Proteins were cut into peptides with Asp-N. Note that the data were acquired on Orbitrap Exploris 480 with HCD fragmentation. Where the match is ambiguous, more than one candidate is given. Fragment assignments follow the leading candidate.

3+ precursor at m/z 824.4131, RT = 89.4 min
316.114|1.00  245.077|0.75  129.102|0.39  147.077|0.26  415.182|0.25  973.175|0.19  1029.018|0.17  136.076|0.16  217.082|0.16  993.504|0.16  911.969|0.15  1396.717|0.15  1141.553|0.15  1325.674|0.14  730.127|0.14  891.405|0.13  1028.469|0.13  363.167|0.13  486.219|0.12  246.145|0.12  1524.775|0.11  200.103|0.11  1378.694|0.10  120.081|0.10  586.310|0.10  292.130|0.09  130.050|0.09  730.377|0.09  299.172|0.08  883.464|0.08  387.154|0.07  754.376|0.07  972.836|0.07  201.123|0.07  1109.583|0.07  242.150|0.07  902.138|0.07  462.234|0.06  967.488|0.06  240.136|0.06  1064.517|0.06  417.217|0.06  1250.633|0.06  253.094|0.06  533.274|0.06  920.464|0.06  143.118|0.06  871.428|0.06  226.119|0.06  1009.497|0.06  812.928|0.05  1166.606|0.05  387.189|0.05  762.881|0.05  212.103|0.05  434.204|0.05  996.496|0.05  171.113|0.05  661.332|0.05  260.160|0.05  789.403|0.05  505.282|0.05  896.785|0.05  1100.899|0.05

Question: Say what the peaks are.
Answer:
y1-NH3	130.050
imm. Y	136.076
internal AV-CO	143.118
y1	147.077
internal AV	171.113
internal QA	200.103
a2	217.082
internal AVA	242.150
b2	245.077
y2	246.145
internal AYG	292.130
internal AVQ	299.172
b3	316.114
internal AYGA	363.167
a4	387.189
b4	415.182
b5	486.219
y14-NH3++	754.376
y14++	762.881
y17++	883.464
y8	891.405
y18++	911.969
y19++	993.504
y9	1028.469
y20++	1029.018
y10	1141.553
y12	1325.674
y13-H2O	1378.694
y13	1396.717
y14	1524.775

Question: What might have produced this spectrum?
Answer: DEAVAYGAAVQAAILHGDKSEEVQ
ID confidence: 0.90